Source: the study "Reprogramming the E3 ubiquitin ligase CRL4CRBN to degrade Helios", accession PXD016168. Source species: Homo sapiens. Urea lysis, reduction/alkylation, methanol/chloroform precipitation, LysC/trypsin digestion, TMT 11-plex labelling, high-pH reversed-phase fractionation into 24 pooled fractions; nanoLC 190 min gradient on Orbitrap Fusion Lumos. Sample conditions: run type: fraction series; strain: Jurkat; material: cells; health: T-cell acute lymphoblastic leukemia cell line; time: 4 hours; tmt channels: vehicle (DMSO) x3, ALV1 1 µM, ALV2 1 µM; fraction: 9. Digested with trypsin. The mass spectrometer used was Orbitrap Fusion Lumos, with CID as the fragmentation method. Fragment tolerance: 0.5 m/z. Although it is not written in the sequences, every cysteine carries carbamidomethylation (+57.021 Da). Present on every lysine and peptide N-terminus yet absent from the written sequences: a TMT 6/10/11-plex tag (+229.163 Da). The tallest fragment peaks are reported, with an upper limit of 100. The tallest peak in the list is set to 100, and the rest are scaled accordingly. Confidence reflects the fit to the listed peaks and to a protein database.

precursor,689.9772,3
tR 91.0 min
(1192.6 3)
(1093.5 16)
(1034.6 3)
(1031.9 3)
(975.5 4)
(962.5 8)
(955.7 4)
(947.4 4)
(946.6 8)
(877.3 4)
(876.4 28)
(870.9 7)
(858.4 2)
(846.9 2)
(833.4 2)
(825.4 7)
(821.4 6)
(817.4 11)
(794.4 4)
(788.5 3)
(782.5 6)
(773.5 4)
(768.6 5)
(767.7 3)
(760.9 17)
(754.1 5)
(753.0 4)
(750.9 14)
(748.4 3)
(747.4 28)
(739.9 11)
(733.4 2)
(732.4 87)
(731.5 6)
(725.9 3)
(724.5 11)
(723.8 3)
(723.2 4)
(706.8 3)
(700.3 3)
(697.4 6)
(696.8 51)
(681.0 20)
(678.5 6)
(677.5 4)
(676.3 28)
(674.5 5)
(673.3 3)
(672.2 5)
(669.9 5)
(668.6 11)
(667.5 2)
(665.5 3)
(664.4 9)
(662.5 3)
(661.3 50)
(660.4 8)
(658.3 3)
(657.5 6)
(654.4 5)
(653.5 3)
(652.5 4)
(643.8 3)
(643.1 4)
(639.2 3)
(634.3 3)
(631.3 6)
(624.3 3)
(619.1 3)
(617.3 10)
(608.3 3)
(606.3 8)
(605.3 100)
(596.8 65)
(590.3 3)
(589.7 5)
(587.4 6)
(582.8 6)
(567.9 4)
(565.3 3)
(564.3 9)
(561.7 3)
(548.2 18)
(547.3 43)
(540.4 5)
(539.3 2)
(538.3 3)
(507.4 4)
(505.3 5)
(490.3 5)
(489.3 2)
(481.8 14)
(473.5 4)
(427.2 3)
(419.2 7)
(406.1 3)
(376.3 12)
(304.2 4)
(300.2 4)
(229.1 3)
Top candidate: QQMAEEM(+15.99)VEAAGEDER, 75%; alternatively QQM(+15.99)AEEMVEAAGEDER, 25%
The site of the modification is ambiguous.
Protein match: Splicing factor 3B subunit 3 (SF3B3, Q15393) | Protein's organism: Homo sapiens | Observed mass: 2066.910 Da
Peaks accounted for (first sequence): 304.2 = y2 +ER | 419.2 = y3 +D | 548.2 = y4 +E | 605.3 = y5 +G | 676.3 = y6 +A | 747.4 = y7 +A | 876.4 = y8 +E | 975.5 = y9 +V | 561.7 = y10²⁺ +M(+15.99) | 617.3 = b3 +QQM | 817.4 = b5 +AE | 946.6 = b6 +E | 1093.5 = b7 +M(+15.99) | 547.3 = b7²⁺ | 1192.6 = b8 +V | 596.8 = b8²⁺ | 661.3 = b9²⁺ +E | 696.8 = b10²⁺ +A | 732.4 = b11²⁺ +A | 760.9 = b12²⁺ +G | 660.4 = a4 | 606.3 = y5 isotope | 748.4 = y7 isotope | 877.3 = y8 isotope